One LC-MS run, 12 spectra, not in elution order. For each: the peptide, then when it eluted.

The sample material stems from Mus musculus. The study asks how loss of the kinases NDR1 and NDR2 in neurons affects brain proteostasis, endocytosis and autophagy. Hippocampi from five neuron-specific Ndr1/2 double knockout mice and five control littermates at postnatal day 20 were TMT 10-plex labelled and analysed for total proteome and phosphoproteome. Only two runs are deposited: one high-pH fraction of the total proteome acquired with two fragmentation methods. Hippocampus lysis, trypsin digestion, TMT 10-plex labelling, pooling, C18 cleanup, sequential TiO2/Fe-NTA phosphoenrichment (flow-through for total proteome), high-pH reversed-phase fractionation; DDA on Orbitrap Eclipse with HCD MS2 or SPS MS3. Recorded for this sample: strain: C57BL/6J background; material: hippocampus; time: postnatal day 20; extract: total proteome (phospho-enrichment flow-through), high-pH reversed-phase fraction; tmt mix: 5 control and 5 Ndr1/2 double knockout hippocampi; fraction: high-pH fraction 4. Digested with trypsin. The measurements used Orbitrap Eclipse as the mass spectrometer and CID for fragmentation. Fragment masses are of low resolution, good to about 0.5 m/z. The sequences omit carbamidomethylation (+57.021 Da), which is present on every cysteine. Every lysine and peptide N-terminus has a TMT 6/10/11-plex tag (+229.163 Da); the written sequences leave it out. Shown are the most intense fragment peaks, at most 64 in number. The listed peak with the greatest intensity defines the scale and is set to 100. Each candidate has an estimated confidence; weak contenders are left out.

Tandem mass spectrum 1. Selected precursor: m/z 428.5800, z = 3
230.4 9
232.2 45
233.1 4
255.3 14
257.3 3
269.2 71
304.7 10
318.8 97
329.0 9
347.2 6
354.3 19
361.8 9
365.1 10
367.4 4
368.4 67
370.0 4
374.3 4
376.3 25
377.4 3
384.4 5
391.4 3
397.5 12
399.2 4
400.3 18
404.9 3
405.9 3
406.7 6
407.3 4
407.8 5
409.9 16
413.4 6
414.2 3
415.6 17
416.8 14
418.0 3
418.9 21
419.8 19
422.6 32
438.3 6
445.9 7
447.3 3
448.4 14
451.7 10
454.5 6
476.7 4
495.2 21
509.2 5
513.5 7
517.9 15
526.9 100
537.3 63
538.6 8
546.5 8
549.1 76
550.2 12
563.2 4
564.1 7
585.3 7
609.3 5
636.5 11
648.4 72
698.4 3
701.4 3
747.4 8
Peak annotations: 232.2 y2, 347.2 y3, 448.4 y4, 549.1 y5, 648.4 y6, 747.4 y7, 374.3 y7(2+), 400.3 b2, 537.3 b3, 269.2 b3(2+), 636.5 b4, 318.8 b4(2+), 368.4 b5(2+), 418.9 b6(2+), 526.9 b8(2+), 409.9 b6-18(2+), 517.9 b8-18(2+), 422.6 prec-18(3+), 550.2 y5+i
Ranked matches:
1. GLHVVTTDGR, probability 0.99
Retention time: 36.4 min

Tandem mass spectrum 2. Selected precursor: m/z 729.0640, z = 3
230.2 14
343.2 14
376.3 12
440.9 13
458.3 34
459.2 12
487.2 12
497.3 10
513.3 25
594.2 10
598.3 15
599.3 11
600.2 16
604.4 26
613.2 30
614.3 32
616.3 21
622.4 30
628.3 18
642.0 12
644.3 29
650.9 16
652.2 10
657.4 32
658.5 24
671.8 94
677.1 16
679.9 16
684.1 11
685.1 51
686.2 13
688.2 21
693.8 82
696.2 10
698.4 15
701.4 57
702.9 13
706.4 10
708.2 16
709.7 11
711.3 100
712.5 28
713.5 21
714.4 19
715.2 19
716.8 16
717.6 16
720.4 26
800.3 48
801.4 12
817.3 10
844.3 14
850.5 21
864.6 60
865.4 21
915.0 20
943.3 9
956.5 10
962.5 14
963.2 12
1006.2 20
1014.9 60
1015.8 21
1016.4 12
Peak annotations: 458.3 y4, 688.2 y6, 817.3 y7, 600.2 y10(2+), 693.8 y11(2+), 685.1 b9(2+), 864.6 b12(2+), 962.5 b14(2+), 1006.2 b15(2+), 487.2 b2 or y8(2+), 800.3 b5 or b11(2+)
Ranked matches:
1. QEALEWLIRETEPVSR, probability 0.99
Retention time: 134.8 min

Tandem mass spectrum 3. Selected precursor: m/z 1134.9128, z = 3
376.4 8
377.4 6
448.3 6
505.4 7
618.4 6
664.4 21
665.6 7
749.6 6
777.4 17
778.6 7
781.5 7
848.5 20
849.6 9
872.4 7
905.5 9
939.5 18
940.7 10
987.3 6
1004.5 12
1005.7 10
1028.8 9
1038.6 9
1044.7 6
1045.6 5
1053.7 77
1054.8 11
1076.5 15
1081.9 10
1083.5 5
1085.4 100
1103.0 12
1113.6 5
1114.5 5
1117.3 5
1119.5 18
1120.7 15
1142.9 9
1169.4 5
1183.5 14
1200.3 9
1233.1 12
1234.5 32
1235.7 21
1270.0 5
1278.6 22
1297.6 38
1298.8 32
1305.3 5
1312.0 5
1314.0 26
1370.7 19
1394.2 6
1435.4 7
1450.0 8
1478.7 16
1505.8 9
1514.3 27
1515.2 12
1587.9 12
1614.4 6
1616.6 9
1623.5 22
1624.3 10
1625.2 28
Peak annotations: 376.4 y1, 505.4 y2, 618.4 y3, 781.5 y4, 939.5 y6, 1038.6 y7, 1297.6 y9, 1028.8 y17(2+), 1085.4 y18(2+), 1142.9 y19(2+), 1200.3 y20(2+), 1278.6 y22(2+), 1314.0 y23(2+), 1370.7 y24(2+), 1478.7 y26(2+), 448.3 b2, 664.4 b4, 777.4 b5, 848.5 b6, 905.5 b7, 1004.5 b8, 1234.5 b10, 1505.8 b13, 1053.7 b19(2+), 1183.5 b21(2+), 1233.1 b22(2+), 1044.7 b19-18(2+), 1076.5 y18-17(2+) or y18-18(2+), 1119.5 b9 or b20(2+), 665.6 b4+i, 849.6 b6+i, 940.7 y6+i, 1235.7 b10+i
Ranked matches:
1. FASEIAGVDDLGTTGRGNDMQVGTYIEK, probability 0.99
Retention time: 120.6 min

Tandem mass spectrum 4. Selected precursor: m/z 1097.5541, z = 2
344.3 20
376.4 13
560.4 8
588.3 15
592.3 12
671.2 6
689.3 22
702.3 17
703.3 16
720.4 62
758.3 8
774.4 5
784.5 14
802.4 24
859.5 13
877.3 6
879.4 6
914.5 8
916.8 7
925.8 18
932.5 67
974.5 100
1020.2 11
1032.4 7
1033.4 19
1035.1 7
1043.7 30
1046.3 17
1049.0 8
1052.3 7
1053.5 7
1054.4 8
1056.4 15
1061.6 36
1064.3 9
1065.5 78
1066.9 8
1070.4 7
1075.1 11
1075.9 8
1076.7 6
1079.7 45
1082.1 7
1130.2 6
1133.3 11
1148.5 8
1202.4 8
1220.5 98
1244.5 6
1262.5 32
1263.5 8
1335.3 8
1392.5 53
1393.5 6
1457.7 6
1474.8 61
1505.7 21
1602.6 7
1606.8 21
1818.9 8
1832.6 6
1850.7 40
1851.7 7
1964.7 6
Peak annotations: 376.4 y1, 592.3 y3, 720.4 y4, 932.5 y6, 1046.3 y7, 1133.3 y8, 1220.5 y9, 1335.3 y10, 1392.5 y11, 1505.7 y12, 1606.8 y13, 877.3 y14(2+), 1850.7 y15, 925.8 y15(2+), 344.3 b1, 588.3 b3, 689.3 b4, 802.4 b5, 859.5 b6, 974.5 b7, 1061.6 b8, 1148.5 b9, 1262.5 b10, 1474.8 b12, 1602.6 b13, 1818.9 b15, 702.3 y4-18, 914.5 y6-18, 1202.4 y9-18, 671.2 b4-18, 784.5 b5-18, 1244.5 b10-18, 1457.7 b12-17, 560.4 a3, 774.4 a5, 1033.4 a8, 1263.5 b10+i, 1393.5 y11+i, 1851.7 y15+i
Ranked matches:
1. NPFTLGDSSNPDQSEK, probability 0.99
Retention time: 85.9 min

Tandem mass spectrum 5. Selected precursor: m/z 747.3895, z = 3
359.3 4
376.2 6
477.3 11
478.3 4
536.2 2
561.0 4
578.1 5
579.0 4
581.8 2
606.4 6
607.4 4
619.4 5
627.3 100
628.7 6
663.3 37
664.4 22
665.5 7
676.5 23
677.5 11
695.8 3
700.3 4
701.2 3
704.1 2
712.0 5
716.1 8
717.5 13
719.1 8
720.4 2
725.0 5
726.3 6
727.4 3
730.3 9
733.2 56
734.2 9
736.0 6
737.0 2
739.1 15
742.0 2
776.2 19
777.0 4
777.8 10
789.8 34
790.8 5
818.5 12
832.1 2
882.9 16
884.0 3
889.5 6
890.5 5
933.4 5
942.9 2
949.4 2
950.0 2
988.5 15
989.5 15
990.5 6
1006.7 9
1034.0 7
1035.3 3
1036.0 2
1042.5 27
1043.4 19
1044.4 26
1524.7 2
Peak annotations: 376.2 y1, 477.3 y2, 606.4 y3, 663.3 y4, 889.5 y6, 988.5 y7, 676.5 b9(2+), 733.2 b10(2+), 789.8 b11(2+), 700.3 b4-17, 478.3 y2+i
Ranked matches:
1. NGCRPYCDVLIGETK, probability 0.99
Retention time: 71.3 min

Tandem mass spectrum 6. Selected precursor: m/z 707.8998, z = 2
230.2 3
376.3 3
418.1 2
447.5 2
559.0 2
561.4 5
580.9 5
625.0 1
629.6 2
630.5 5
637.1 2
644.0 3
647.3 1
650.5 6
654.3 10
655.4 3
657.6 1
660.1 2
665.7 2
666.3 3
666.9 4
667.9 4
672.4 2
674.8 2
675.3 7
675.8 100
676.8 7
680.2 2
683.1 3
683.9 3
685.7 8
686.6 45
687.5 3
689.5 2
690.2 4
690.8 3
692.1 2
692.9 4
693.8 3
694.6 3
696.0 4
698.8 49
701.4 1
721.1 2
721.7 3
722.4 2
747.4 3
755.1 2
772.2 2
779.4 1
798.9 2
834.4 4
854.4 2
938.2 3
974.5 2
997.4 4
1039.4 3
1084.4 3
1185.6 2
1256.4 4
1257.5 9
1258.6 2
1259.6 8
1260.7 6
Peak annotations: 376.3 y1, 561.4 y3, 747.4 y5, 834.4 y6, 997.4 y7, 1084.4 y8, 418.1 b2, 755.1 b5, 1039.4 b8, 698.8 prec-18(2+)
Ranked matches:
1. TSYSSVNAK, probability 0.99
Retention time: 39.5 min

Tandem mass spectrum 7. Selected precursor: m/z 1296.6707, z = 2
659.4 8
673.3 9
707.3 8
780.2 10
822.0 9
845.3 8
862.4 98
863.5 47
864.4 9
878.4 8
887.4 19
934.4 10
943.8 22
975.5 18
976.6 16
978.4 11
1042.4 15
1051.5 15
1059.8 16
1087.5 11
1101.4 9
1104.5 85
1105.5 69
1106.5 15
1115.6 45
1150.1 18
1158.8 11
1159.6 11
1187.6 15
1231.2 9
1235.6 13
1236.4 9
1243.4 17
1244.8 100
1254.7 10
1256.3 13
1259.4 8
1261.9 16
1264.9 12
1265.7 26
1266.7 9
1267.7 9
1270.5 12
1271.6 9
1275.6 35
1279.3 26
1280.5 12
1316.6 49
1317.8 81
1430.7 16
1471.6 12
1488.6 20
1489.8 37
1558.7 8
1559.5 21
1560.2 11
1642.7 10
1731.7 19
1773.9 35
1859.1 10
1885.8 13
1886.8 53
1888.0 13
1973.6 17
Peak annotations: 707.3 y7, 1488.6 y14, 862.4 b5, 975.5 b6, 1104.5 b7, 1316.6 b9, 1558.7 b11, 1259.4 y12-17, 1471.6 y14-17, 845.3 b5-17, 1087.5 b7-17, 863.5 b5+i, 1105.5 b7+i
Ranked matches:
1. FRTIDIEPDIETLLSQQSGNS, probability 0.99
Retention time: 154.7 min

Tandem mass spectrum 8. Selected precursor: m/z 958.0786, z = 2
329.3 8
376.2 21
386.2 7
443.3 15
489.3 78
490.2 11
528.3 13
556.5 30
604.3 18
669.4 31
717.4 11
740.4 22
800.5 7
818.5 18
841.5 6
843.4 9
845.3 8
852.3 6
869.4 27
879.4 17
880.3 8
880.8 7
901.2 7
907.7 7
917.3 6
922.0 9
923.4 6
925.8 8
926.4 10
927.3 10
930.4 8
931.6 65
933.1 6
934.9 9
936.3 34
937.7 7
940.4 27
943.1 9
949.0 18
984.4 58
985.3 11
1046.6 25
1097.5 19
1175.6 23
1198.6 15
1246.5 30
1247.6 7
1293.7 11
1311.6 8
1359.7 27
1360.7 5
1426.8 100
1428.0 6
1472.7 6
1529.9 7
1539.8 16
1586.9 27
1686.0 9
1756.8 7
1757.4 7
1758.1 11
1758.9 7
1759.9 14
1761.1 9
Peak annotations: 376.2 y1, 489.3 y2, 604.3 y3, 717.4 y4, 818.5 y5, 931.6 y6, 1046.6 y7, 1175.6 y8, 1246.5 y9, 1359.7 y10, 1472.7 y11, 1529.9 y12, 1586.9 y13, 329.3 b1, 386.2 b2, 443.3 b3, 556.5 b4, 669.4 b5, 740.4 b6, 869.4 b7, 984.4 b8, 1097.5 b9, 1198.6 b10, 1311.6 b11, 1426.8 b12, 1539.8 b13, 800.5 y5-18, 1293.7 b11-18, 528.3 a4, 841.5 a7, 949.0 prec-18(2+), 490.2 y2+i, 985.3 b8+i, 1247.6 y9+i, 1360.7 y10+i
Ranked matches:
1. VGGILAEDLTLDLK, probability 0.99
Retention time: 150.1 min

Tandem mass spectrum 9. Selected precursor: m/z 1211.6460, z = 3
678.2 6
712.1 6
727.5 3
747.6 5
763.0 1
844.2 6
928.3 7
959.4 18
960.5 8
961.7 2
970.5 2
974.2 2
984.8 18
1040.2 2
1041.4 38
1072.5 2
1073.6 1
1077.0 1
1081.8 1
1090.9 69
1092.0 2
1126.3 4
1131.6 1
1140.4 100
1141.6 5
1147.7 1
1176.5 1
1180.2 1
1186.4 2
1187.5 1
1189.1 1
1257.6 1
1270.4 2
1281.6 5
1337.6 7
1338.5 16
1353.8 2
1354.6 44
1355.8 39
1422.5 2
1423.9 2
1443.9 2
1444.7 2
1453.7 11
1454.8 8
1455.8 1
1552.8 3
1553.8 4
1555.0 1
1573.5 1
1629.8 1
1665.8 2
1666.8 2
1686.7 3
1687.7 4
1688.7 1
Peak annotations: 959.4 y6, 1072.5 y7, 1354.6 y10, 1453.7 y11, 727.5 y11(2+), 1552.8 y12, 1665.8 y13, 1686.7 b11, 984.8 b14(2+), 1041.4 b15(2+), 1090.9 b16(2+), 1140.4 b17(2+), 1281.6 b20(2+), 960.5 y6+i, 1073.6 y7+i, 1355.8 y10+i, 1454.8 y11+i, 1553.8 y12+i, 1687.7 b11+i
Ranked matches:
1. INERYELCDTYPALLVVPANIPDEELK, probability 0.99
Retention time: 144.0 min

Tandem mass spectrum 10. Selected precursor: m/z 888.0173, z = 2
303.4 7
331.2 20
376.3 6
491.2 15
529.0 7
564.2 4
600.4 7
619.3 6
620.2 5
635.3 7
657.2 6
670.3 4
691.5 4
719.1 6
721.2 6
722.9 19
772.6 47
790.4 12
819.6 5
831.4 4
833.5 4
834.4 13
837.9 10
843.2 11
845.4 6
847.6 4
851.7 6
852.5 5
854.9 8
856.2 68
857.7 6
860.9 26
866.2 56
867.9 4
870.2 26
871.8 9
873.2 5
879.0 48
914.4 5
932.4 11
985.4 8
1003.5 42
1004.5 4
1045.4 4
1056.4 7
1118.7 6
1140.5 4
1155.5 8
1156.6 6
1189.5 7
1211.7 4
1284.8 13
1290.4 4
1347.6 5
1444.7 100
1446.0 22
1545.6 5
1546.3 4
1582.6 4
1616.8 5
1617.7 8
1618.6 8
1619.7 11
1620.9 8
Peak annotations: 376.3 y1, 564.2 y3, 635.3 y4, 819.6 y6, 1003.5 y8, 1118.7 y9, 772.6 b5, 1140.5 b9, 1211.7 b10, 1284.8 a11, 879.0 prec-18(2+), 1004.5 y8+i
Ranked matches:
1. VSLQDPSALATSK, probability 0.99
Retention time: 89.3 min

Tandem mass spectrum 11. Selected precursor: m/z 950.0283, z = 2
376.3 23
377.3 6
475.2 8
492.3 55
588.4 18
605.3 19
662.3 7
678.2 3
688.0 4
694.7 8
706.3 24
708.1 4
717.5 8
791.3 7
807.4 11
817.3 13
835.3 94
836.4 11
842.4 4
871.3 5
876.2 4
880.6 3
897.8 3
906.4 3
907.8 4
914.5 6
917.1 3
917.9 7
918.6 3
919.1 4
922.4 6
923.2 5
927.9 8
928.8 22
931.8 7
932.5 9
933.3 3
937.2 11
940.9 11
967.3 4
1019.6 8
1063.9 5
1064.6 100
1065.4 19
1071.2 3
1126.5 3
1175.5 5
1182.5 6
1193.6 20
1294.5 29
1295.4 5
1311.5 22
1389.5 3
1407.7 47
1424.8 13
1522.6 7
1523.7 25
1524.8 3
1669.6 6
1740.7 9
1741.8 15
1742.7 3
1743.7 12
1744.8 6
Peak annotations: 376.3 y1, 588.4 y3, 717.5 y4, 880.6 y5, 967.3 y6, 1064.6 y7, 1193.6 y8, 1294.5 y9, 1407.7 y10, 1522.6 y11, 492.3 b2, 605.3 b3, 706.3 b4, 835.3 b5, 932.5 b6, 1019.6 b7, 1182.5 b8, 1311.5 b9, 1424.8 b10, 1523.7 b11, 1175.5 y8-18, 817.3 b5-18, 914.5 b6-18, 678.2 a4, 807.4 a5, 940.9 prec-18(2+), 836.4 b5+i, 933.3 b6+i, 1065.4 y7+i, 1295.4 y9+i, 1524.8 b11+i
Ranked matches:
1. FDLTEPSYELVK, probability 0.99
Retention time: 123.9 min

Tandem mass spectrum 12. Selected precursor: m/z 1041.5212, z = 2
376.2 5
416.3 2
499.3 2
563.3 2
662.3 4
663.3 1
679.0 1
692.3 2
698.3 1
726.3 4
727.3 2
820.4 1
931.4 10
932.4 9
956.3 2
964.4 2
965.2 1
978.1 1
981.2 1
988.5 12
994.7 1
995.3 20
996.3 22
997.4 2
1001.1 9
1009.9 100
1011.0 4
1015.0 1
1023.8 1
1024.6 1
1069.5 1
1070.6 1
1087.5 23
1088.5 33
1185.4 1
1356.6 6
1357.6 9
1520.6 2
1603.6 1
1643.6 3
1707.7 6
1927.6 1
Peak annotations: 376.2 y1, 692.3 y4, 820.4 y5, 1087.5 y8, 1356.6 y11, 563.3 b2, 726.3 b3, 995.3 b6, 727.3 b3+i
Ranked matches:
1. WM[Oxidation]YPGDGPLQSNDK, probability 0.99
Retention time: 91.0 min